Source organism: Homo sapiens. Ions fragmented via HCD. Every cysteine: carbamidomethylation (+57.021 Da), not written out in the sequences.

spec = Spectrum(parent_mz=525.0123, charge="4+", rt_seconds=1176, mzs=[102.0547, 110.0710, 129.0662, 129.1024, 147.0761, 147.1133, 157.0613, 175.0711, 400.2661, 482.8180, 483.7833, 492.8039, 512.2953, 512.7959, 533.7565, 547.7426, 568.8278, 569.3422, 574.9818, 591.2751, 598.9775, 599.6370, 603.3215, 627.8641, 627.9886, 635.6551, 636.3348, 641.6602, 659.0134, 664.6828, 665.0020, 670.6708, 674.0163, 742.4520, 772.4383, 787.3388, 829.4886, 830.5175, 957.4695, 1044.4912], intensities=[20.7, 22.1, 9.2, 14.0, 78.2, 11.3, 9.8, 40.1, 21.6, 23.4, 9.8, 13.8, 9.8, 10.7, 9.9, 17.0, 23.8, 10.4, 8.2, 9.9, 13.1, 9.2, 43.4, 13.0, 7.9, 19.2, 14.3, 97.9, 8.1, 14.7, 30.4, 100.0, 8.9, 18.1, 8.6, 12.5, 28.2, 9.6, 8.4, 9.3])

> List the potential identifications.
SSDSERSPDLGHSTQIPRK - high

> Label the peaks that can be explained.
102.05 [imm(E)], 110.07 [imm(H)], 129.10 [y1-H2O], 147.08 [a2], 147.11 [y1], 157.06 [b2-H2O], 175.07 [b2], 400.27 [y3], 483.78 [y8²⁺], 512.30 [y9²⁺], 512.80 [y9²⁺ M+1], 568.83 [y10²⁺], 603.32 [y16³⁺], 641.66 [y17³⁺], 670.67 [y18³⁺], 742.45 [y6], 829.49 [y7]

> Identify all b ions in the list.
b2.

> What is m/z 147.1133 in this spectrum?
m/z 147.1133 represents y1, namely the last residue (K), charge 1+.

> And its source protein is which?
Phosphofurin acidic cluster sorting protein 1 (PACS1, Q6VY07), residues 528 to 546.